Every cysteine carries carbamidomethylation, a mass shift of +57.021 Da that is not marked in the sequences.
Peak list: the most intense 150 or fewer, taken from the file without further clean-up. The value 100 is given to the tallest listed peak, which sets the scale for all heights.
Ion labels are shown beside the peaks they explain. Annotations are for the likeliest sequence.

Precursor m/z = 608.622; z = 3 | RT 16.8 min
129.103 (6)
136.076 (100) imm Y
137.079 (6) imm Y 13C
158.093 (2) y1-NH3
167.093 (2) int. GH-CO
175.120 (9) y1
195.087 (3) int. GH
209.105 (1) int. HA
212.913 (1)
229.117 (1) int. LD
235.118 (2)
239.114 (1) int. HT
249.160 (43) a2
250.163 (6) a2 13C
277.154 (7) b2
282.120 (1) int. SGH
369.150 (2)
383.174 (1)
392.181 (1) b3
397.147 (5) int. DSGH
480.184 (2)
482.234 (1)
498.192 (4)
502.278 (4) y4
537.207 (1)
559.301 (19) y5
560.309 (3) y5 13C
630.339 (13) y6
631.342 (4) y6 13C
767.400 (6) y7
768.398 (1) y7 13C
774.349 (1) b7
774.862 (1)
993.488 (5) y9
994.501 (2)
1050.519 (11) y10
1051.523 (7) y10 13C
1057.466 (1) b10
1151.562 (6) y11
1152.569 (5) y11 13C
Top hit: YLDSGHTGPEHAGPVMR (99%)
Explained intensity: 92%
Backbone bonds with an ion: 10 of 16
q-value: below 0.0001
Residues the ladder does not order: Y1-L2, S4-H6, P9-E10, P14-M16

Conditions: Origin (species): Microbacterium sp. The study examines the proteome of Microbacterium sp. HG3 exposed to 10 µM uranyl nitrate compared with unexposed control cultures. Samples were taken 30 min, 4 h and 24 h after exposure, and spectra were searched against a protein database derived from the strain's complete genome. The sample: strain: HG3. Proteolytic enzyme: trypsin. MS used: Q Exactive HF.